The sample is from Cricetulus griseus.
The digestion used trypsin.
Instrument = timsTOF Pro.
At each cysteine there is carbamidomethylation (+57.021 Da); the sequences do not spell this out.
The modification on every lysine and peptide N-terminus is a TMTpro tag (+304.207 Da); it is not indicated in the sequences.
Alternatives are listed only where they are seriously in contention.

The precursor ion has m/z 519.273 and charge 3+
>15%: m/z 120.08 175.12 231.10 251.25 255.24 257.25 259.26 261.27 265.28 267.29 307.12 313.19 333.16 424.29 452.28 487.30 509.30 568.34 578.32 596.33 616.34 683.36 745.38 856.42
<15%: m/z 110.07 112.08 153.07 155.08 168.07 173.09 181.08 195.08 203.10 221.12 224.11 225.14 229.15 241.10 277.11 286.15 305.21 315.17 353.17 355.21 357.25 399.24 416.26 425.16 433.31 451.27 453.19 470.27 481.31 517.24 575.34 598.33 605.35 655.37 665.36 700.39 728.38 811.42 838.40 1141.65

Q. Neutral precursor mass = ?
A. Neutral mass: 1554.797 Da; formula: (m/z − 1.00728) × 3.

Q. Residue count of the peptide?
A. A total of 11 residues.

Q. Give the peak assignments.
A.
* 175.12 = y1
* 416.26 = y3
* 487.30 = y4
* 616.34 = y5
* 745.38 = y6
* 452.28 = b1
* 509.30 = b2
* 596.33 = b3
* 683.36 = b4
* 811.42 = b5
* 286.15 = y2-NH3
* 399.24 = y3-NH3
* 470.27 = y4-NH3
* 598.33 = y5-H2O
* 856.42 = y7-NH3
* 578.32 = b3-H2O
* 665.36 = b4-H2O
* 424.29 = a1
* 481.31 = a2
* 568.34 = a3
* 655.37 = a4
* 313.19 = int ALQ
* 120.08 = immonium F
* 305.21 = cleaved tag

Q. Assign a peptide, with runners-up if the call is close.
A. FGSSQEEALQR (high)

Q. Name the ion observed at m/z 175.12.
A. m/z: 175.12 | Ion: y1 | Description: the last residue (R), charge 1+

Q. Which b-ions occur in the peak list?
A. b1, b2, b3, b4 and b5.